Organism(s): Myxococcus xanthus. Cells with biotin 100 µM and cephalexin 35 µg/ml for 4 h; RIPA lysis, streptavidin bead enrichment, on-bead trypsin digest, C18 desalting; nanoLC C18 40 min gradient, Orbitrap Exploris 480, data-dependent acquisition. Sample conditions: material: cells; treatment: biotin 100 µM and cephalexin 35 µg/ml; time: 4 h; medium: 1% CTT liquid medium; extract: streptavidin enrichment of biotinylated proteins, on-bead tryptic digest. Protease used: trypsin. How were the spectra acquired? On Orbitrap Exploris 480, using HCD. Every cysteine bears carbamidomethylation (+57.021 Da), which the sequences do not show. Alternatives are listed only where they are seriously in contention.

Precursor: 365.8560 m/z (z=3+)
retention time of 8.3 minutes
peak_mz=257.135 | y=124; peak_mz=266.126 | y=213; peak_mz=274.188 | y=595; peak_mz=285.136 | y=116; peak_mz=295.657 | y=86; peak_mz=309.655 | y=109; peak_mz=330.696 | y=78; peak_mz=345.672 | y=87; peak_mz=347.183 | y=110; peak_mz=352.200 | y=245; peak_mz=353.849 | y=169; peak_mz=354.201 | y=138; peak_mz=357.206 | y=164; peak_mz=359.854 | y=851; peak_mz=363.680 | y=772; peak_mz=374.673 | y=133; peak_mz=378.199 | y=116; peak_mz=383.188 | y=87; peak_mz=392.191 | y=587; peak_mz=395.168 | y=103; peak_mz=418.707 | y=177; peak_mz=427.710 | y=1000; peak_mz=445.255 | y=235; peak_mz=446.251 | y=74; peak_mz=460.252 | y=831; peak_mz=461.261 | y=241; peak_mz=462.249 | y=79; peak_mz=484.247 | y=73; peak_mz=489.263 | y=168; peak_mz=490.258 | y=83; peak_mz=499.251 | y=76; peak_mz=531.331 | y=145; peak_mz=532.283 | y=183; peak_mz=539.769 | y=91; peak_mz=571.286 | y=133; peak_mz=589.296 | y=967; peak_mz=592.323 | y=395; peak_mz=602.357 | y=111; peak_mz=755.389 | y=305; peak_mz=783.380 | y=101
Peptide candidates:
1. QLAGHEGEVR | 99%
Modified residues: none
Theoretical neutral mass: 1094.5469 Da
Precursor error: -0.6 ppm
Explained intensity: 68%
Backbone bonds with an ion: 7 of 9
Precursor neutral mass: 1094.546 Da
Fragment matches: 274.188: y(2), 460.252: y(4), 589.296: y(5), 363.680: y(6)^2, 783.380: y(7), 392.191: y(7)^2, 427.710: y(8)^2, 484.247: y(9)^2, 571.286: y(5)-18, 383.188: y(7)-18^2, 418.707: y(8)-18^2, 352.200: b(4)-18, 489.263: b(5)-18, 309.655: b(6)-18^2, 359.854: parent-18^3, 266.126: int. AGH, 395.168: int. AGHE